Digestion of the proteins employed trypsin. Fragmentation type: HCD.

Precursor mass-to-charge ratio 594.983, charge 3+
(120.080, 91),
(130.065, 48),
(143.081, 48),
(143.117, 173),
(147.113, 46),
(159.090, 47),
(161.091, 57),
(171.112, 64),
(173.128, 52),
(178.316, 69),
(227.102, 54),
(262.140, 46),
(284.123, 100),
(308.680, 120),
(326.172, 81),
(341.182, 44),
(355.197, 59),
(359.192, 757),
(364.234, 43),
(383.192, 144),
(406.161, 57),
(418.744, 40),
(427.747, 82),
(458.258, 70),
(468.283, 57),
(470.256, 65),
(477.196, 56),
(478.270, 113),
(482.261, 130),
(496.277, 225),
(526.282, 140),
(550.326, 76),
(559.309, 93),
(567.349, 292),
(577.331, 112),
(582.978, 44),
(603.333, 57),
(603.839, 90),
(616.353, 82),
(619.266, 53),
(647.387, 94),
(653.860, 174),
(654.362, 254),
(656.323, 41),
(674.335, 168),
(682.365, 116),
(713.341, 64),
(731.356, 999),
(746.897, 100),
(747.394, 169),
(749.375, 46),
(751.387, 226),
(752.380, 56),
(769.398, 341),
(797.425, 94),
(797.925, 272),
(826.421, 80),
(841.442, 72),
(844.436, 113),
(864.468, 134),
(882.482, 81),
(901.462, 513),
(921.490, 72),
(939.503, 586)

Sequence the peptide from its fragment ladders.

The precursor at m/z 594.983, charge 3+, has a neutral mass of 1781.927 Da.

y ladder, read from the C-terminal end, beginning with water plus a proton (19.018):
y1 147.113: +128.095 = K
y2 262.140: +115.027 = D
y3 359.192: +97.052 = P
y4 458.258: +99.066 = V
y5 559.309: +101.051 = T
y6 674.335: +115.026 = D
y7 731.356: +57.021 = G
y8 844.436: +113.080 = L/I
y9 901.462: +57.026 = G
MH+ minus the last y ion: 881.47 = unidentified residues

b fragments, read from the N-terminus, starting with one proton (1.007):
b? 364.234: +363.227 = unidentified residues
b? 682.365: +318.131 = unidentified residues
b? 769.398: +87.033 = S
b? 882.482: +113.084 = L/I
b? 939.503: +57.021 = G

The steps fix {363.227}{318.131}SLGLGDTVPDK, where a mass stands for residues that they leave open. Leu and Ile weigh the same, so both are written L.

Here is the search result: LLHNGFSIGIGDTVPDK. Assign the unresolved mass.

363.227 Da is LLH, whose residues add up to 363.227.
318.131 Da is NGF, whose residues add up to 318.133.
Total: 1781.931 Da calculated, 1781.927 Da from the precursor.

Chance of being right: 0.99
Fragment ions: 120.080: imm. F | 143.117: internal IG-CO | 147.113: y1 | 171.112: internal IG | 262.140: y2 | 341.182: y3-H2O | 359.192: y3 | 364.234: b3 | 458.258: y4 | 470.256: b9²⁺ | 559.309: y5 | 656.323: y6-H2O | 674.335: y6 | 682.365: b6 | 713.341: y7-H2O | 731.356: y7 | 751.387: b7-H2O | 769.398: b7 | 844.436: y8 | 864.468: b8-H2O | 882.482: b8 | 901.462: y9 | 921.490: b9-H2O | 939.503: b9